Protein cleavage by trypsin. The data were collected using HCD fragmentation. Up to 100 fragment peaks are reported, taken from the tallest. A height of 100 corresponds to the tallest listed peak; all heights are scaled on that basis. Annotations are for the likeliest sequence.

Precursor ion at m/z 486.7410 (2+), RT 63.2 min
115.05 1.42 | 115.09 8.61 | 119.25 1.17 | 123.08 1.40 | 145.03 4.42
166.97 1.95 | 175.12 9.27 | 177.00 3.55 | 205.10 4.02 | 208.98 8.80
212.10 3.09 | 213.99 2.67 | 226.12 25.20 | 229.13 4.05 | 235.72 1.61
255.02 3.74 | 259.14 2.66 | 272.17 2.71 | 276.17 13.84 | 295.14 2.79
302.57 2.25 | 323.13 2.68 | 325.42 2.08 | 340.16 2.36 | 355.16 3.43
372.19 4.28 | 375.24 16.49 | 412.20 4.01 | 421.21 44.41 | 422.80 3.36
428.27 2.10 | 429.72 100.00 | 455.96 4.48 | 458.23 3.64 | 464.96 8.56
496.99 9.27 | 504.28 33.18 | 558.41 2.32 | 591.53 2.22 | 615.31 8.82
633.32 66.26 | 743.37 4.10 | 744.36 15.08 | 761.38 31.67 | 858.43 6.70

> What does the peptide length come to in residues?
It has 9 residues.

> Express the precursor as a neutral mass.
971.467 Da [(m/z − 1.00728) × 2].

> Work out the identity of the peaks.
429.72: y7^2+ | 633.32: y5 | 421.21: y7-NH3^2+ | 504.28: y4 | 761.38: y6 | 226.12: internal PQ | 375.24: y3 | 744.36: y6-NH3 | 276.17: y2 | 175.12: y1 | 615.31: y5-H2O | 858.43: y7 | 372.19: y6-H2O^2+ | 743.37: y6-H2O | 458.23: y8^2+ | 355.16: internal PQE | 212.10: b3 | 323.13: b4-NH3 | 259.14: y2-NH3 | 340.16: b4 | 115.05: b2

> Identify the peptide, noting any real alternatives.
1. GGPQEEVTR 0.99